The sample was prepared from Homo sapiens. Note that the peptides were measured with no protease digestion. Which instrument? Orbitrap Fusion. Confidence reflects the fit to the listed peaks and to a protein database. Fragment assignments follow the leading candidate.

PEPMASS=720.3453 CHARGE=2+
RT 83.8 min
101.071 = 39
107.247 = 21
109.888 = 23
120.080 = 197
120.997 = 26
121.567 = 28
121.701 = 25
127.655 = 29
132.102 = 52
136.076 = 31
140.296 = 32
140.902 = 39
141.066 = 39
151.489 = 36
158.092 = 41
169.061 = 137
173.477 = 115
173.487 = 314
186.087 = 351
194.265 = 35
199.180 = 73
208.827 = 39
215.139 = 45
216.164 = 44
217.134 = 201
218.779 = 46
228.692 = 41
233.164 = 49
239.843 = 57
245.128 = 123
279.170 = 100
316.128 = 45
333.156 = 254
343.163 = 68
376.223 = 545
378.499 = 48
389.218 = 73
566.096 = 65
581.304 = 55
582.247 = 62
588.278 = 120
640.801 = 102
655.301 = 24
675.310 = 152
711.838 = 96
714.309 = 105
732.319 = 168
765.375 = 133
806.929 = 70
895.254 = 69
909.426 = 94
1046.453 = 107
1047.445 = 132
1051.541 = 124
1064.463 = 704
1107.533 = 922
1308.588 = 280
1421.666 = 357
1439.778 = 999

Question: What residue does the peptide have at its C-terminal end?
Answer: Residue: leucine or isoleucine (L/I).

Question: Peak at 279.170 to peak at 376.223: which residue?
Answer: Delta = 97.053; match: proline (P) (residue mass 97.053).

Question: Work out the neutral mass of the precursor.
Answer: The value is 1438.676 Da, the product of (m/z − 1.00728) and 2.

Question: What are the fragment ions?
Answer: 101.071 immonium Q, 120.080 immonium F, 132.102 y1, 158.092 a2, 169.061 b2-NH3, 186.087 b2, 217.134 int FP-CO, 245.128 int FP, 279.170 y2, 316.128 b3-NH3, 333.156 b3, 343.163 int PTGS, 376.223 y3, 588.278 b6, 675.310 b7, 765.375 y7, 909.426 y9, 1046.453 b11-H2O, 1047.445 b11-NH3, 1064.463 b11, 1107.533 y11, 1308.588 b13

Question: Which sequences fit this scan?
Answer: GQFPTGSSSTNPFL, 0.99

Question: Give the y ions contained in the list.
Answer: y1, y2, y3, y7, y9 and y11.

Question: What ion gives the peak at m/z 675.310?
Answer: That's b7 at m/z 675.310, in other words the first 7 residues (GQFPTGS), charge 1+.